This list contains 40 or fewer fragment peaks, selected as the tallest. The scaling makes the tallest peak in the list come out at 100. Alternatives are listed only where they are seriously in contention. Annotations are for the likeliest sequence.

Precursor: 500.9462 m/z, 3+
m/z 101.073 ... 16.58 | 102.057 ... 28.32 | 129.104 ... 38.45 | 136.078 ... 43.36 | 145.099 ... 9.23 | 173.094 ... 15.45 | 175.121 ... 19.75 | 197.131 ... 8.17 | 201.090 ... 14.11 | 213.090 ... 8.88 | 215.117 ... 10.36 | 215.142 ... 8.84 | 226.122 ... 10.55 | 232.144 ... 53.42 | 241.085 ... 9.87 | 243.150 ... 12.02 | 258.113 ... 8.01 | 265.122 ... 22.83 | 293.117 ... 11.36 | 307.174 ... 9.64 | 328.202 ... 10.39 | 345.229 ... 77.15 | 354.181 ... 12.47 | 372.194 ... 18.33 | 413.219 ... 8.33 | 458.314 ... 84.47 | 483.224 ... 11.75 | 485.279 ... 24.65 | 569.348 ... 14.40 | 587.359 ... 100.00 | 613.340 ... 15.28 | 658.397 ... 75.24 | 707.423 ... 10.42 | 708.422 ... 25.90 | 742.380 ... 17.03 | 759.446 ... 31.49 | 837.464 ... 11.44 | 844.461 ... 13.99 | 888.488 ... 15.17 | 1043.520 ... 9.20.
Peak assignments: y1 (175.12) | y2 (232.14) | y3 (345.23) | y4 (458.31) | y5 (587.36) | y6 (658.40) | y7 (759.45) | y8 (888.49) | b2 (243.15) | b3 (372.19) | b4 (485.28) | b5 (613.34) | b5^2 (307.17) | b6 (742.38) | b9 (1043.52) | y2-NH3 (215.12) | y3-NH3 (328.20) | y5-H2O (569.35) | b2-NH3 (226.12) | b3-H2O (354.18) | int TA-CO (145.10) | int TA (173.09) | int AE (201.09) | int QE (258.11) | imm Q (101.07) | imm E (102.06)
Assignment: NKEIQETAEILGR
Probability correct: 0.99
Molecular formula: C63H109N19O23
Theoretical neutral mass: 1499.7944 Da
Bonds covered: 11 of 12
Precursor neutral mass: 1499.817 Da
Order not shown by the fragments: N1-K2

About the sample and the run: Recorded for this sample: material: bacterial cells; medium: meat simulation medium; time: exponential growth phase. Proteolysis: trypsin. Instrument: Q Exactive HF-X; fragmentation: HCD.